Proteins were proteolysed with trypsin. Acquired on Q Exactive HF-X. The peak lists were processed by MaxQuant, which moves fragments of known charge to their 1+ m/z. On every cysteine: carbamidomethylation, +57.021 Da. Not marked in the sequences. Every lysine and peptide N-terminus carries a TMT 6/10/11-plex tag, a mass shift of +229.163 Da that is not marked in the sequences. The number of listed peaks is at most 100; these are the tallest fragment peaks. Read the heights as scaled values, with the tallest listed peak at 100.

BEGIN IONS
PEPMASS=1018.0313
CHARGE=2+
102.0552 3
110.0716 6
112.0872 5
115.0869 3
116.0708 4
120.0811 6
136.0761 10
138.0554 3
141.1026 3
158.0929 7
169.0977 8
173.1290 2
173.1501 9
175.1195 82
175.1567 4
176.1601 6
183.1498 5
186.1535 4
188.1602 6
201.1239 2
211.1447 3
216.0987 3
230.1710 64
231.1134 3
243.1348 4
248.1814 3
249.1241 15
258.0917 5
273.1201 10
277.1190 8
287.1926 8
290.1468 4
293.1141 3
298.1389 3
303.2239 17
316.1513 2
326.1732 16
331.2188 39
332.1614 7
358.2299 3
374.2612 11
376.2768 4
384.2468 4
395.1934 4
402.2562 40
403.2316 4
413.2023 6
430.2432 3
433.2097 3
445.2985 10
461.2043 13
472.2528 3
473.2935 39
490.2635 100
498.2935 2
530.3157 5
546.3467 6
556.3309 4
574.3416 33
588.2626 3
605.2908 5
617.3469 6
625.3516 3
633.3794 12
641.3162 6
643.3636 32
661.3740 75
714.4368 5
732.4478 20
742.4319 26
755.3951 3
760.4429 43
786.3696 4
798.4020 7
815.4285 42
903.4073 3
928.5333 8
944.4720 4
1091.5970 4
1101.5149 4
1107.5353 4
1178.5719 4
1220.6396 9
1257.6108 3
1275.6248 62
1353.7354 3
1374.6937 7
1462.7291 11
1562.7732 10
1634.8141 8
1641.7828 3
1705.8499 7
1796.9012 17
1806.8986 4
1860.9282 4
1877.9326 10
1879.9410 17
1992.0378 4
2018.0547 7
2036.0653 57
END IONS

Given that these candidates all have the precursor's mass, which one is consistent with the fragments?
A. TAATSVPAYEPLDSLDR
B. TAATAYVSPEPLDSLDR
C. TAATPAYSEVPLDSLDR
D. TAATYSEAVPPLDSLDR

TAATSVPAYEPLDSLDR, listed as A.

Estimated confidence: 99%
Assigned peaks: y1 = 175.1195, y2 = 290.1468, y3 = 403.2316, y4 = 490.2635, y5 = 605.2908, y7 = 815.4285, y8 = 944.4720, y9 = 1107.5353, y10 = 1178.5719, y11 = 1275.6248, y12 = 1374.6937, y14 = 1562.7732, b1 = 331.2188, b2 = 402.2562, b3 = 473.2935, b4 = 574.3416, b5 = 661.3740, b6 = 760.4429, b8 = 928.5333, b9 = 1091.5970, b10 = 1220.6396, y1-NH3 = 158.0929, y2-NH3 = 273.1201, y4-H2O = 472.2528, y5-NH3 = 588.2626, y7-NH3 = 798.4020, y11-H2O = 1257.6108, b2-H2O = 384.2468, b4-H2O = 556.3309, b5-H2O = 643.3636, b6-H2O = 742.4319, a1 = 303.2239, a2 = 374.2612, a3 = 445.2985, a4 = 546.3467, a5 = 633.3794, a6 = 732.4478, int(PA-CO) = 141.1026, int(PA) = 169.0977, int(SL-CO) = 173.1290, int(PL-CO) = 183.1498, int(SL) = 201.1239, int(PL) = 211.1447, int(YE) = 293.1141, int(LDS-H2O) = 298.1389, int(LDS) = 316.1513, int(PLD) = 326.1732, int(PAY) = 332.1614, int(PLDS) = 413.2023, int(PAYE) = 461.2043, int(PLDSLD) = 641.3162, imm. E = 102.0552, imm. R-NH3 = 112.0872, imm. Y = 136.0761, tag ion = 230.1710